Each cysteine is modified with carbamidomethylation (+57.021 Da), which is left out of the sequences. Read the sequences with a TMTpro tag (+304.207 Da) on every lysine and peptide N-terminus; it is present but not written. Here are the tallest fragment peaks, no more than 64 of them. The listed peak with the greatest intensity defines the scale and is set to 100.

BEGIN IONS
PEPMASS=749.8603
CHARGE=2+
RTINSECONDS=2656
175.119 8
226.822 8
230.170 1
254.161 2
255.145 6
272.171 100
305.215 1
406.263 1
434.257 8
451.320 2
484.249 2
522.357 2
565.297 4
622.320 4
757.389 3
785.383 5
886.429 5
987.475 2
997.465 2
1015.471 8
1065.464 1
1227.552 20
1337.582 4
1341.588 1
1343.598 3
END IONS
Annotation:
175.119 y1 +R
272.171 y2 +P
484.249 y4 +PD
1065.464 y9
434.257 b1 +E
565.297 b2 +M
622.320 b3 +G
785.383 b4 +Y
886.429 b5 +T
1015.471 b6 +E
1227.552 b8 +PD
254.161 y2-H2O
255.145 y2-NH3
997.465 b6-H2O
406.263 a1
757.389 a4
987.475 a6
305.215 tag ion
Peptide call: EMGYTEPDPR - 99%
Modified residues: only the fixed ones
Chemical formula: C58[13C]7H100N14[15N]2O22S
Calculated monoisotopic mass: 1497.7094 Da
Precursor error: -2.3 ppm
Bonds covered: 8 of 9
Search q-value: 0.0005

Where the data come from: Enzyme used for proteolysis: trypsin. Note that the instrument was Orbitrap Fusion Lumos.